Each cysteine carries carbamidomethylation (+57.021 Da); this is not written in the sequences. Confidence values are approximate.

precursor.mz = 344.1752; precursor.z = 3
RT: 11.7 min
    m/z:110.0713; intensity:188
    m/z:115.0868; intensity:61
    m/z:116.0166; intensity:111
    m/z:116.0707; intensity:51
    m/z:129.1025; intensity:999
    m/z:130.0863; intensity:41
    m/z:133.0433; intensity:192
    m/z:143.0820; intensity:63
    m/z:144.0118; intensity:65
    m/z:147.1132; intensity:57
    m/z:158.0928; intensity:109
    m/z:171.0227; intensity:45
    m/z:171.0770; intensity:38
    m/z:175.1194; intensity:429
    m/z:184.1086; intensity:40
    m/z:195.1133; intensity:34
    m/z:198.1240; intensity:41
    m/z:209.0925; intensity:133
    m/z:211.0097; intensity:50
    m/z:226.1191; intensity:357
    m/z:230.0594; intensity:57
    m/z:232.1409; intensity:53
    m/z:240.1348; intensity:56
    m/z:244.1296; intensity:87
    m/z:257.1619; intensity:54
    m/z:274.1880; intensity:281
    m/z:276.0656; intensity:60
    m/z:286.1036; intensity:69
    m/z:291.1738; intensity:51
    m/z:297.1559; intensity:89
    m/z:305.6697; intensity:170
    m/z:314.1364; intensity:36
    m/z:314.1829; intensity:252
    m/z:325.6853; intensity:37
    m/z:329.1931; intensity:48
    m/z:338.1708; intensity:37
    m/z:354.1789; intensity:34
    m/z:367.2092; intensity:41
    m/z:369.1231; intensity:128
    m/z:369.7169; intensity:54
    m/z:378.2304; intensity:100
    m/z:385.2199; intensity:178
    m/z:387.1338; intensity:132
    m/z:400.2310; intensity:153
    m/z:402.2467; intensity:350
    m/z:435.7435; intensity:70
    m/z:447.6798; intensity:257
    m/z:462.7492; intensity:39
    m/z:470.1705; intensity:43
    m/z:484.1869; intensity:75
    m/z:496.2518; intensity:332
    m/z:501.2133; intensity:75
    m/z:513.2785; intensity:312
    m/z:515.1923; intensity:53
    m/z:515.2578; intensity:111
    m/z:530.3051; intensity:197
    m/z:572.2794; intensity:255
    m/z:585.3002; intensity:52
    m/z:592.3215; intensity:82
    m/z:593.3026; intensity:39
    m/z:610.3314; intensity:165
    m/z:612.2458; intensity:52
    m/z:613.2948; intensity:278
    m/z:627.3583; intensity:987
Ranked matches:
- CDKPQQVR (near certain)
Molecular formula: C41H71N15O14S | Matched intensity: 53% | Bond coverage: 7 of 7 | Protein match: Collagen alpha-2(VI) chain (COL6A2, P12110) | Location: 777-784 | Neutral mass: 1029.504 Da | Order not fixed by the main ion series: none
Peaks accounted for: 175.1194: y1; 274.1880: y2; 402.2467: y3; 530.3051: y4; 627.3583: y5; 314.1829: y5++; 378.2304: y6++; 435.7435: y7++; 276.0656: b2; 501.2133: b4; 158.0928: y1-NH3; 257.1619: y2-NH3; 385.2199: y3-NH3; 513.2785: y4-NH3; 610.3314: y5-NH3; 305.6697: y5-NH3++; 369.7169: y6-NH3++; 387.1338: b3-NH3; 484.1869: b4-NH3; 612.2458: b5-NH3; 133.0433: a1; 338.1708: precursor-H2O+++; 198.1240: PQ-CO internal; 226.1191: PQ internal; 244.1296: DK internal; 354.1789: PQQ internal

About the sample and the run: Source species: Homo sapiens. Conditions of this sample: clinical group: histologically normal; time: adult; material: adrenal gland; extract: SDS-PAGE gel protein fractionation; method: gel fractionation, LTQ Orbitrap Elite; fraction: 08. Fragment ions were generated by HCD.